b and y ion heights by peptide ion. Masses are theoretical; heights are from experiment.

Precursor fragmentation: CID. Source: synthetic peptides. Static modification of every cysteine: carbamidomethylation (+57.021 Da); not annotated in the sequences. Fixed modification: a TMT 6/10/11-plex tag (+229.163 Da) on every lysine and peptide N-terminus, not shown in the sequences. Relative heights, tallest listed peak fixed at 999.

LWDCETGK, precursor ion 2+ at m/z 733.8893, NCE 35
1124.524; 470 y7 / 1091.503; 50 b7 / 1034.481; 60 b6 / 938.445; 250 y6 / 933.434; 170 b5
823.418; 919 y5 / 804.391; 50 b4 / 663.387; 70 y4 / 644.361; 999 b3 / 534.345; 210 y3
529.334; 110 b2 / 433.297; 90 y2 / 376.276; 60 y1 / 343.254; 220 b1

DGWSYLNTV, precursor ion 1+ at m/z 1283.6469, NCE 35
1166.568; 679 b8 / 1065.520; 999 b7 / 951.477; 959 b6 / 939.457; 40 y8 / 838.393; 769 b5
675.330; 350 b4 / 588.298; 220 b3 / 402.219; 40 b2

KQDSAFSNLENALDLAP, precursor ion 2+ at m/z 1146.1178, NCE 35
1578.853; 10 b10 / 1088.586; 999 b16^2 / 1053.068; 420 b15^2 / 996.526; 410 b14^2 / 988.583; 20 b5
939.012; 100 b13^2 / 882.470; 90 b12^2 / 846.951; 30 b11^2 / 830.514; 60 b3 / 789.930; 40 b10^2
725.409; 10 b9^2